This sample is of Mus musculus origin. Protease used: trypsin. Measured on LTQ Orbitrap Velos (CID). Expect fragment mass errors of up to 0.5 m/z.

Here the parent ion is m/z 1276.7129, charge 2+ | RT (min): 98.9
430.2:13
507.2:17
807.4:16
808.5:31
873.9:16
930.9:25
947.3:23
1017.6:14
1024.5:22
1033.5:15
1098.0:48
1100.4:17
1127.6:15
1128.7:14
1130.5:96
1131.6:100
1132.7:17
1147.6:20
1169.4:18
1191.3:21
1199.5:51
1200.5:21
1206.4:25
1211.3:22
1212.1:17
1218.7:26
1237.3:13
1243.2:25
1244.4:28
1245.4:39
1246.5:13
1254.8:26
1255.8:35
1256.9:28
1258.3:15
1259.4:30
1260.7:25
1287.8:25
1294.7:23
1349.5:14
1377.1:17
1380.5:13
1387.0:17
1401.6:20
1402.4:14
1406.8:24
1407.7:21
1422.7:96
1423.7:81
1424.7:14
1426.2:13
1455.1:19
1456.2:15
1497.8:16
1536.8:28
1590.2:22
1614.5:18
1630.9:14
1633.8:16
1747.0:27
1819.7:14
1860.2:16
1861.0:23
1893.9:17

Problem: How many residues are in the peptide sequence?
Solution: 15 residues.

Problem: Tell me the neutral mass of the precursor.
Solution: Applying (m/z − 1.00728) × 2 yields 2551.411 Da.

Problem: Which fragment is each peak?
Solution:
- 507.2: y2 +MK[TMT6plex]
- 807.4: y4 +NW
- 1033.5: y6 +LL
- 1130.5: y7 +P
- 1259.4: y8 +E
- 1406.8: y9 +F
- 947.3: y11^2 +K[TMT6plex]E
- 1098.0: y14^2 +ATE
- 430.2: b2 +[TMT6plex]-EA
- 1017.6: b5 +TEK[TMT6plex]
- 1422.7: b8 +EFE
- 1407.7: y9 iso1
- 1423.7: b8 iso1

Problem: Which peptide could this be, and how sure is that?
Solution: [TMT6plex]-EATEK[TMT6plex]EFEPLLNWMK[TMT6plex]
Match confidence: 0.99

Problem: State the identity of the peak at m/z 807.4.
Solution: m/z 807.4 is assigned as y4, that is, the last 4 residues (NWMK), charge 1+.